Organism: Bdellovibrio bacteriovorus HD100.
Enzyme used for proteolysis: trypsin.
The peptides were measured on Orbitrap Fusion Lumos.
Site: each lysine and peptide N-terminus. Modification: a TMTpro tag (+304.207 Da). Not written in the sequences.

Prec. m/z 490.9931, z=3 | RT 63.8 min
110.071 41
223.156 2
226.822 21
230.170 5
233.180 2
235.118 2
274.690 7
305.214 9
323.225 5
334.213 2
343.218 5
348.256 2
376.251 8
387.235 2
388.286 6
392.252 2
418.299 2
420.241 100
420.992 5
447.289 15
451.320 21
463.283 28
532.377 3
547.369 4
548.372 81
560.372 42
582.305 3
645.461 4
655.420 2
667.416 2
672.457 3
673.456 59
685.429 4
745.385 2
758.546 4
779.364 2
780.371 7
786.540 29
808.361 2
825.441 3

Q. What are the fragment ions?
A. {"451.32": "y1", "548.37": "y2", "274.69": "y2 2+", "685.43": "y3", "343.22": "y3 2+", "376.25": "b1", "447.29": "b2", "560.37": "b3", "673.46": "b4", "786.54": "b5", "667.42": "y3-H2O", "348.26": "a1", "532.38": "a3", "645.46": "a4", "758.55": "a5", "235.12": "int(HP)", "110.07": "Imm-H", "305.21": "whole tag"}

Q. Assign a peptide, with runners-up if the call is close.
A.
- AALLLHPK (99%)

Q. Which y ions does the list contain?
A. y1, y2 and y3.

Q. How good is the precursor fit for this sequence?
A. From the calculated m/z, 490.9932, an error of -0.3 ppm follows.

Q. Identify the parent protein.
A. Uncharacterized protein (Bd1089, Q6MNY5), residues 274 to 281.

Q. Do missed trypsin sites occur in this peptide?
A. Missed sites: 0.